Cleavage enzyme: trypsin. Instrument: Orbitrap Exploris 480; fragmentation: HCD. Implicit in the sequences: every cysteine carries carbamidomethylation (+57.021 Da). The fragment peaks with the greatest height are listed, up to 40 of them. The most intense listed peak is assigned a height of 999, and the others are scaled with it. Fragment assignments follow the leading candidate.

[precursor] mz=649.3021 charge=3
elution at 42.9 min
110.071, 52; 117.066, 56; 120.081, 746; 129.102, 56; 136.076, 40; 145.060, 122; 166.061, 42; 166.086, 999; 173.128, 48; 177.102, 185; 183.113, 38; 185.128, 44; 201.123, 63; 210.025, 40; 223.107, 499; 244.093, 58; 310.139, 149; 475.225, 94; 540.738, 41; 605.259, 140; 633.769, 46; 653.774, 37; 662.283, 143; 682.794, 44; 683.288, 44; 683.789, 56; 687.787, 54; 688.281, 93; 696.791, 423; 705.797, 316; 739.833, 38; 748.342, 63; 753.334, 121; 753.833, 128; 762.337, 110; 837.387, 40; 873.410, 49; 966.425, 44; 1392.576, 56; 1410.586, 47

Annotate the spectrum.
166.09 → y1
223.11 → y2
310.14 → y3
837.39 → b7
966.43 → b8
540.74 → b9(2+)
605.26 → b10(2+)
633.77 → b11(2+)
662.28 → b12(2+)
1410.59 → b13
705.80 → b13(2+)
762.34 → b14(2+)
653.77 → b12-NH3(2+)
1392.58 → b13-H2O
696.79 → b13-H2O(2+)
753.33 → b14-H2O(2+)
117.07 → internal GS-CO
145.06 → internal GS
173.13 → internal SI-CO
183.11 → internal SI-H2O
201.12 → internal SI
244.09 → internal EN
110.07 → immonium H
120.08 → immonium F
753.83 → b14-H2O(2+) 13C

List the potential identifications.
GKHQQEEENEGGSILSGF
Chance of being right: 0.99